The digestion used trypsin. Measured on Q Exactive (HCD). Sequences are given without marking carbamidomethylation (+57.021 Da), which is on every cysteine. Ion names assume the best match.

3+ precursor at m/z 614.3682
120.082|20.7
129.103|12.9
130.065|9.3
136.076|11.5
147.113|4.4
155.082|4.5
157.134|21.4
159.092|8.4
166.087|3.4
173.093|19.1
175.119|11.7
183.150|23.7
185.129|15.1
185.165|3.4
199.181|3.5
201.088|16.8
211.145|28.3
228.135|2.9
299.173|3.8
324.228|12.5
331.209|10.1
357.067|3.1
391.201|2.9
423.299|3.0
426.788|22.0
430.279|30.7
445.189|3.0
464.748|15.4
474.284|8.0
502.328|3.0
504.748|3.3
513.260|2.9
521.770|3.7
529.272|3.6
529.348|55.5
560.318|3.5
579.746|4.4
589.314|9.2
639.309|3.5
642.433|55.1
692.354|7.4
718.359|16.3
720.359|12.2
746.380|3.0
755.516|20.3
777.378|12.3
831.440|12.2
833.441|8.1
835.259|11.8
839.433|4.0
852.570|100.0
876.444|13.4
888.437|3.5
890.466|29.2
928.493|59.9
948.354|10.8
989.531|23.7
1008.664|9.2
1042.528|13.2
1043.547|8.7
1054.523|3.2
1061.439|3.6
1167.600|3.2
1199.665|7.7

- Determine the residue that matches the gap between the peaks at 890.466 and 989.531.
  Spacing 99.065 -> valine (V), residue mass 99.068.

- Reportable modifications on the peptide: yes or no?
  No.

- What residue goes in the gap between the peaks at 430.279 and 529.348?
  Gap of 99.069 observed, consistent with residue mass 99.068 for valine (V).

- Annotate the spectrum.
  175.12 y1 +R
331.21 y3 +VG
430.28 y4 +V
529.35 y5 +V
642.43 y6 +I
755.52 y7 +L
852.57 y8 +P
426.79 y8^2
1008.66 y10 +GV
391.20 b3 +FKD
720.36 b6 +SEL
833.44 b7 +I
890.47 b8 +G
989.53 b9 +V
1199.67 b11 +PL
183.15 internal PL-28
211.15 internal PL
324.23 internal PLI
423.30 internal VPLI
120.08 imm F

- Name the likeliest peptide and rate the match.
  FKDSELIGVPLIVVVGR (0.99)

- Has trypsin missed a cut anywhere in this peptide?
  Total missed: 1 (after K2).

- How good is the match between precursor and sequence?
  The calculated m/z is 614.3680, so the error is +0.3 ppm.

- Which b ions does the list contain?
  b3, b6, b7, b8, b9 and b11.

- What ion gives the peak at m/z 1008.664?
  That peak, m/z 1008.664, is y10: the last 10 residues (GVPLIVVVGR), charge 1+.